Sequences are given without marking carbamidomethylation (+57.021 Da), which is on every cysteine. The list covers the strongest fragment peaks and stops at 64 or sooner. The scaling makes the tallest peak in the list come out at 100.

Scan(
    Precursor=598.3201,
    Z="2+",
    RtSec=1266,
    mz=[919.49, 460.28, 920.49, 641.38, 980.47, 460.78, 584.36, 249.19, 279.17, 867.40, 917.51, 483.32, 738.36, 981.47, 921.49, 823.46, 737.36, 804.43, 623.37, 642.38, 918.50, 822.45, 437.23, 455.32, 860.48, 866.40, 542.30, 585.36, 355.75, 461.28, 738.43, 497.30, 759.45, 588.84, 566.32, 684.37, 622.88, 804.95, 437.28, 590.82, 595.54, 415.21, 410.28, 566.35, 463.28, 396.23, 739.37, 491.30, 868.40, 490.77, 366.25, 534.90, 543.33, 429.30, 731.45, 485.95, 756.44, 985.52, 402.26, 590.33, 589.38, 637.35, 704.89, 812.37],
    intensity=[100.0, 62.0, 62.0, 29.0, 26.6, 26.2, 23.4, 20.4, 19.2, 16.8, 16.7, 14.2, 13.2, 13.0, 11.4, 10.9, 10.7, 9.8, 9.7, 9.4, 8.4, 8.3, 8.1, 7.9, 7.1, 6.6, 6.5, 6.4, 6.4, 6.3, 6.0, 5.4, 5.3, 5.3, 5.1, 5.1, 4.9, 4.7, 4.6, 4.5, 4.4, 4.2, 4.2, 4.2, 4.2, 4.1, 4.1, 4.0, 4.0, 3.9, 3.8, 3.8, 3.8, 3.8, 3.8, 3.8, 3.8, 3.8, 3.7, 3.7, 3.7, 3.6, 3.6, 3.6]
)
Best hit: LYPKTGVTGPY
How sure: 0.99
Cleavages seen: 5 of 10 | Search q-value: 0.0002 | Species: Homo sapiens | Neutral mass: 1194.626 Da
Peaks accounted for: a2 = 249.19; y2 = 279.17; y4 = 437.23; y9^2+ = 460.28; a7 = 731.45; b7 = 759.45; y8-H2O = 804.43; y8 = 822.45; b8 = 860.48; b9 = 917.51; b9 iso1 = 918.50; y9 = 919.49; y9 iso1 = 920.49

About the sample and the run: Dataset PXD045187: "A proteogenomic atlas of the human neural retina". Derived from Homo sapiens. The sample: material: neural retina; clinical group: healthy (no visual impairment). For digestion, chymotrypsin was used. Acquisition instrument: timsTOF Pro 2. Expect fragment mass errors of up to 0.5 m/z.